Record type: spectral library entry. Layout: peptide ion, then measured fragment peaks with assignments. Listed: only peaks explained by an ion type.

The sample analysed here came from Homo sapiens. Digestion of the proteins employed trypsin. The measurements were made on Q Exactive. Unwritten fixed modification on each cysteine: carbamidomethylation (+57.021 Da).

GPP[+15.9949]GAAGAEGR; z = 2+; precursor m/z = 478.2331
127.09 36 a2
143.08 1 internal AA
155.08 18 b2
158.09 1 y1-NH3
171.08 3 internal P[+15.9949]G
175.12 3 y1
232.14 9 y2
240.14 1 a3
268.13 4 b3
401.19 5 y9(2+)
449.72 5 y10(2+)
489.24 8 y5
560.28 15 y6
688.34 14 y8
801.38 100 y9
Estimated confidence: good